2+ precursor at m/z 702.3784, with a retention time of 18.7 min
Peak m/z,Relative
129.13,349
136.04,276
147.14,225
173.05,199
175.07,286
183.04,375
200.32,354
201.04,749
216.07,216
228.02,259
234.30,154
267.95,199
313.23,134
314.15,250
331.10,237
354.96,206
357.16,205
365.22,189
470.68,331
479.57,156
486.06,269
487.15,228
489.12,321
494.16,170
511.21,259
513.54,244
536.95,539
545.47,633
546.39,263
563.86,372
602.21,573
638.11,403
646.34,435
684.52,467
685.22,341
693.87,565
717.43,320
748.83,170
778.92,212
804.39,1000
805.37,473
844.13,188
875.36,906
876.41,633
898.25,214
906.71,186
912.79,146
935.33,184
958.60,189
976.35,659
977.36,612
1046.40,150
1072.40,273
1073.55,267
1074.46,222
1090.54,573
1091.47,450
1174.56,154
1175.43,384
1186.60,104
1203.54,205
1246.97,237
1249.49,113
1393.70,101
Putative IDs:
1) EALNTASATLKER (secure)
Molecular formula: C58H102N18O22; Calculated monoisotopic mass: 1402.7416 Da; Precursor error: +0.5 ppm; Matched intensity: 46%; Backbone bonds with an ion: 9 of 12; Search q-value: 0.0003; Measured neutral mass: 1402.742 Da; Order not shown by the fragments: T9-E12
Assigned peaks:
* 173.05 = a2
* 175.07 = y1
* 183.04 = b2-H2O
* 201.04 = b2
* 314.15 = b3
* 511.21 = b5-H2O
* 545.47 = y4 or y10^2
* 602.21 = y11^2
* 638.11 = y12^2
* 646.34 = y5
* 717.43 = y6
* 804.39 = y7
* 805.37 = y7+i
* 875.36 = y8
* 876.41 = y8+i
* 976.35 = y9
* 1090.54 = y10
* 1091.47 = y10+i
* 1186.60 = y11-NH3
* 1203.54 = y11

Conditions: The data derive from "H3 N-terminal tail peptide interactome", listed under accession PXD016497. Species sampled: Xenopus laevis. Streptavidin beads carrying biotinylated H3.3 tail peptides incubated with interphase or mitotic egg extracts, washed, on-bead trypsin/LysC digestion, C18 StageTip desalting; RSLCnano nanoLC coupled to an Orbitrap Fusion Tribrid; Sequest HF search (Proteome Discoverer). Recorded for this sample: material: egg extract; extract: biotinylated H3.3 N-terminal tail peptide pull-down, streptavidin beads. Proteins were digested with trypsin. Which fragmentation method? HCD. Fragment tolerance: 0.5 m/z.